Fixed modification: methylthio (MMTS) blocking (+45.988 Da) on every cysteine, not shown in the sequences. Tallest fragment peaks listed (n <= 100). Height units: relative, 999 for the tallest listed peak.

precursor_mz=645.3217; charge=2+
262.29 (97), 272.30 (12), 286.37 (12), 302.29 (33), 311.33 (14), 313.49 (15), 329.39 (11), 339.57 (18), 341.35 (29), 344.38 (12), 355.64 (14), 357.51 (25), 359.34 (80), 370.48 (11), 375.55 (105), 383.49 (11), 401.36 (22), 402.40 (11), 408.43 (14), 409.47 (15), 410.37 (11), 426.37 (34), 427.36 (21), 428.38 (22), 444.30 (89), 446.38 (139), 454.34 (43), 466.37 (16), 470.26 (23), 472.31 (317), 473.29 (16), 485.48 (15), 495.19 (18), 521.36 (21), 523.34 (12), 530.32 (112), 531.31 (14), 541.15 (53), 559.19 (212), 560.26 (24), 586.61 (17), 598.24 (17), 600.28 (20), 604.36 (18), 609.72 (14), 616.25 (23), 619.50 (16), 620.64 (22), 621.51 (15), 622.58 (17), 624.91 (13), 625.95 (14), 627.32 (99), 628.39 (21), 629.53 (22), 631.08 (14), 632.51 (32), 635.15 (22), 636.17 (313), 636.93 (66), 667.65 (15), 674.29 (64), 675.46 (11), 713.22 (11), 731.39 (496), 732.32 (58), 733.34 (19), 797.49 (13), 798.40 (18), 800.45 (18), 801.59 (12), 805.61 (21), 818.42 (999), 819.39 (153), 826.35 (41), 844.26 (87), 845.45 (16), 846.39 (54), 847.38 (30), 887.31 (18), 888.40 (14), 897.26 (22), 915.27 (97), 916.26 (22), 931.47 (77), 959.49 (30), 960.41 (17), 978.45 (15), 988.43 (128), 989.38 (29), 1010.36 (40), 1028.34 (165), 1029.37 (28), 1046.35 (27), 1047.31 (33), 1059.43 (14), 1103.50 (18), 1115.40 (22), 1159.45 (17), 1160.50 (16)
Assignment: DDAGLSGDIAISR, 99%
Modified residues: none
Theoretical neutral mass: 1288.6259 Da
Explained intensity: 73%
From protein: 2-oxoglutarate dehydrogenase complex component E1 (BEMITA_LOCUS5149, A0A9P0F2D5)
Species: Bemisia tabaci
Fragment annotation:
y2+: 262.29
b4+: 359.34
a5+: 444.30
y4+: 446.38
b5-H2O+: 454.34
b5+: 472.31
b5+ isotope: 473.29
y11++: 530.32
b6-H2O+: 541.15
b6+ or y5+: 559.19
b7+: 616.25
prec-H2O++: 636.17
y6+: 674.29
y6+ isotope: 675.46
y7+: 731.39
y7+ isotope: 732.32
y8+: 818.42
y8+ isotope: 819.39
b9-H2O+: 826.35
b9+: 844.26
b9+ isotope: 845.45
b10-H2O+: 897.26
b10+: 915.27
b10+ isotope: 916.26
y9+: 931.47
y10+: 988.43
y10+ isotope: 989.38
b11-H2O+: 1010.36
b11+: 1028.34
b11+ isotope: 1029.37
b12+: 1115.40

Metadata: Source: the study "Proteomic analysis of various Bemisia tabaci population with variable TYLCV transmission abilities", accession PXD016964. Sample: Bemisia tabaci. Enzyme: trypsin. The mass spectrometer used for acquisition was LTQ Orbitrap Velos. Fragment tolerance: 0.5 m/z.